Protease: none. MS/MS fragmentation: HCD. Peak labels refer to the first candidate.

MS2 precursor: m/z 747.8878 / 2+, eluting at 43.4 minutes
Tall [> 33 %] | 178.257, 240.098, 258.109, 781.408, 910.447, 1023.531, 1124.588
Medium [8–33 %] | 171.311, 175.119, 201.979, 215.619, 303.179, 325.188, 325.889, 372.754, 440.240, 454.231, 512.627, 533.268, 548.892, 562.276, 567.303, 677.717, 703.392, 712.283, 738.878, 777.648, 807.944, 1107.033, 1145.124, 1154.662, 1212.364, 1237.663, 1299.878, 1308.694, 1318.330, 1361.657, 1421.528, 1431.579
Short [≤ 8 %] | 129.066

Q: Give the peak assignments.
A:
- y1, 175.119
- y2, 303.179
- y3, 440.240
- y6, 781.408
- y7, 910.447
- y8, 1023.531
- y9, 1124.588
- y10, 1237.663
- b2, 258.109
- b2-H2O, 240.098
- b4-H2O, 454.231
- b5-H2O, 567.303
- precursor-H2O 2+, 738.878

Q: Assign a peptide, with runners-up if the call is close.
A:
* EQITLENQVHQR [0.99]

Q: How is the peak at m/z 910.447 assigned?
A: The peak at m/z 910.447 comes from y7, that is, the last 7 residues (ENQVHQR), charge 1+.

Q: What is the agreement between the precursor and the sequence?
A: From the calculated m/z, 747.8866, an error of +1.6 ppm follows.

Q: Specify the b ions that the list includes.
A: b2.

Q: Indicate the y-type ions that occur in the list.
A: y1, y2, y3, y6, y7, y8, y9 and y10.